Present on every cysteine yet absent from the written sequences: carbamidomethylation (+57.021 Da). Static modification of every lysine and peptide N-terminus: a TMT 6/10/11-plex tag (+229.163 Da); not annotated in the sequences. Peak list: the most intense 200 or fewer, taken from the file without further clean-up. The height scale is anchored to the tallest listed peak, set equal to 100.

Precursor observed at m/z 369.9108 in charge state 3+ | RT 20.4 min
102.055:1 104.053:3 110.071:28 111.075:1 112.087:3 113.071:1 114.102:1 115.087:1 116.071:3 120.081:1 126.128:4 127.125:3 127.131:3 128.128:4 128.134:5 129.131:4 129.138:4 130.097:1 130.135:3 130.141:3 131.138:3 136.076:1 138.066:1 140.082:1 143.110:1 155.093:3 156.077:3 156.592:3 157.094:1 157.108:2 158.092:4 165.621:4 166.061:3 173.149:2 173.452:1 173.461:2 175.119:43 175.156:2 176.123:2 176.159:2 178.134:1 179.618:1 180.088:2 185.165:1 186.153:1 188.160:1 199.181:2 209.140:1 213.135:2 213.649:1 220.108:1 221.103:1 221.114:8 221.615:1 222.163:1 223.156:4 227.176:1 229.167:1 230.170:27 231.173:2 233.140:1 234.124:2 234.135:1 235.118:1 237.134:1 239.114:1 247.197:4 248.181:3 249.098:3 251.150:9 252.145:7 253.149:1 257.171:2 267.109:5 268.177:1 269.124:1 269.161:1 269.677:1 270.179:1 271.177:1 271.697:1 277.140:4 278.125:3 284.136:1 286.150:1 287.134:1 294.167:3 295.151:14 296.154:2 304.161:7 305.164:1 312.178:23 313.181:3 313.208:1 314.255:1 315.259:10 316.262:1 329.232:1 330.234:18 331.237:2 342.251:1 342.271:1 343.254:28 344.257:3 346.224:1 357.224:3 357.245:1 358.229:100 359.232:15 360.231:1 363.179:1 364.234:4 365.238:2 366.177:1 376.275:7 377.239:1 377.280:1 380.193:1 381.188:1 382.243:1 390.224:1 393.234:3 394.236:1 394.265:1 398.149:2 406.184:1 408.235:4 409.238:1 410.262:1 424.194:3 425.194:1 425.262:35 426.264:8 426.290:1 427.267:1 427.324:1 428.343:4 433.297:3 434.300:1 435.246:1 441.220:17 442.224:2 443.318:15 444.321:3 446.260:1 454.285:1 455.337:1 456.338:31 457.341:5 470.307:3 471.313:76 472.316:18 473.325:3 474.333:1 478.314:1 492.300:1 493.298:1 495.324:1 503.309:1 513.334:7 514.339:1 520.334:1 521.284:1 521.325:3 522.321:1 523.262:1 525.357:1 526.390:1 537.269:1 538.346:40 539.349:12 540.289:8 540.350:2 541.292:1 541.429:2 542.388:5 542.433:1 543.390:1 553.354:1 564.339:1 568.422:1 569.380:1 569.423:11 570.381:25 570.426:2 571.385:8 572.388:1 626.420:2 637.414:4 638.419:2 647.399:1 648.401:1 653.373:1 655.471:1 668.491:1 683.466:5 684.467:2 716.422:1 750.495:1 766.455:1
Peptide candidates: {"QLVLLHR": "99%"}
Modified residues: only the fixed ones
Formula: C48[13C]4H91N14[15N]O11
Calculated mass: 1106.7127 Da
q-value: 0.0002
Protein: Patatin-like phospholipase domain-containing protein 6 (PNPLA6, Q8IY17)
Taxon: Homo sapiens
Matched peaks: imm(H) at 110.071, imm(H) isotope at 111.075, imm(R-NH3) at 112.087, tag reporter at 126.128, tag reporter at 127.125, tag reporter at 127.131, tag reporter at 128.128, tag reporter at 128.134, tag reporter at 129.131, tag reporter at 129.138, tag reporter at 130.135, tag reporter at 130.141, tag reporter at 131.138, y2++ at 156.592, y2++ isotope at 157.094, y1-H2O at 157.108, y1-NH3 at 158.092, y1 at 175.119, y1 isotope at 176.123, internal LL-CO at 199.181, y3++ at 213.135, internal LH-CO at 223.156, internal LL at 227.176, cleaved tag at 230.170, cleaved tag isotope at 231.173, internal LH at 251.150, y4++ at 269.677, y4++ isotope at 270.179, y2-H2O at 294.167, y2-NH3 at 295.151, y2-NH3 isotope at 296.154, y2 at 312.178, y2 isotope at 313.181, a1 at 330.234, a1 isotope at 331.237, b1 at 358.229, b1 isotope at 359.232, parent-NH3+++ at 364.234, y3-NH3 at 408.235, y3-NH3 isotope at 409.238, y3 at 425.262, y3 isotope at 426.264, y3 2nd isotope at 427.267, a2 at 443.318, a2 isotope at 444.321, b2-NH3 at 454.285, b2 at 471.313, b2 isotope at 472.316, y4-H2O at 520.334, y4-NH3 at 521.325, y4 at 538.346, y4 isotope at 539.349, y4 2nd isotope at 540.350, a3 at 542.388, a3 isotope at 543.390, b3-NH3 at 553.354, b3 at 570.381, b3 isotope at 571.385, b3 2nd isotope at 572.388, y5 at 637.414, y5 isotope at 638.419, a4 at 655.471, b4 at 683.466, b4 isotope at 684.467, y6 at 750.495

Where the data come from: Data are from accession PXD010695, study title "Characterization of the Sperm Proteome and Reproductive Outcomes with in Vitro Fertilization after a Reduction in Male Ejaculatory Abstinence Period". The sample material stems from Homo sapiens. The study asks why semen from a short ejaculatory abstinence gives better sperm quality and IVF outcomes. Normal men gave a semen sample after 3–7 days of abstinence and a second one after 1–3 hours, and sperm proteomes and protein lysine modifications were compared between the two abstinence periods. Sample details: material: sperm from semen; clinical group: normal. The peptides result from digestion with trypsin. Run on Orbitrap Fusion, fragmented with HCD.